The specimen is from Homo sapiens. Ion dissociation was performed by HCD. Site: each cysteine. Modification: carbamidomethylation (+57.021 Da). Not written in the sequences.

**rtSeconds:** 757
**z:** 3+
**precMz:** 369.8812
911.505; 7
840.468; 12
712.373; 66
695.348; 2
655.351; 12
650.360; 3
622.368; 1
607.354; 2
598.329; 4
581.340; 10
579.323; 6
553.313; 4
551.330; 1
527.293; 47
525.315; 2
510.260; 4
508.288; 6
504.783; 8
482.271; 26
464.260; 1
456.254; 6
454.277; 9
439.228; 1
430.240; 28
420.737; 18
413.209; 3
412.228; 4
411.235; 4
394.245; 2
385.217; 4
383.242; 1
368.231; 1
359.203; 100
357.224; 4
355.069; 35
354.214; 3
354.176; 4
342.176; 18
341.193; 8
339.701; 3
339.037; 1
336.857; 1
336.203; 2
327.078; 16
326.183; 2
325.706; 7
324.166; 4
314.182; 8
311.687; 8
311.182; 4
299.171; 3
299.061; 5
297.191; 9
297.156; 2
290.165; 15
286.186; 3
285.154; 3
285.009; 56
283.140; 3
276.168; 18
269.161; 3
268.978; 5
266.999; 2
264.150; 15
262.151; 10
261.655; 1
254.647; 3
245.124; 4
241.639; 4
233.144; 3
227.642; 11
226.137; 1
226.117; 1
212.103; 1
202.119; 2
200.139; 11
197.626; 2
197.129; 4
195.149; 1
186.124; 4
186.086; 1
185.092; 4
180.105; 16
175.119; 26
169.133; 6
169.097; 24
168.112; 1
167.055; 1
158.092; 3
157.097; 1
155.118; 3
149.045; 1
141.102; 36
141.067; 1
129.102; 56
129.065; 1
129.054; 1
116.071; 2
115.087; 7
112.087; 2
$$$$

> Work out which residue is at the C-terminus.
Arginine, symbol R.

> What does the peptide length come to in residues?
The peptide is 12 residues long.

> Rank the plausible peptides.
1. VPAKGGAPAPSR (prob. 99%)

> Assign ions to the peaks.
112.087 = Imm-R-NH3, 129.065 = internal GA, 141.102 = internal PA-CO, 157.097 = internal PS-CO, 158.092 = y(1)-NH3, 169.097 = internal PA, 169.133 = a(2), 175.119 = y(1), 180.105 = y(3)++, 185.092 = internal PS, 186.086 = internal GGA, 186.124 = internal KG, 197.129 = b(2), 200.139 = internal AK, 226.117 = internal GAP, 245.124 = y(2)-NH3, 262.151 = y(2), 264.150 = y(5)++, 283.140 = internal GGAP, 297.156 = internal GAPA, 297.191 = internal PAK, 314.182 = internal AKGG, 336.857 = y(11)+++, 339.701 = b(8)++, 341.193 = y(3)-H2O, 342.176 = y(3)-NH3, 354.214 = internal PAKG, 359.203 = y(3), 411.235 = internal PAKGG, 412.228 = y(4)-H2O, 413.209 = y(4)-NH3, 420.737 = y(9)++, 430.240 = y(4), 456.254 = y(10)++, 482.271 = internal PAKGGA, 504.783 = y(11)++, 527.293 = y(5), 581.340 = b(7), 598.329 = y(6), 655.351 = y(7), 695.348 = y(8)-NH3, 712.373 = y(8), 840.468 = y(9), 911.505 = y(10)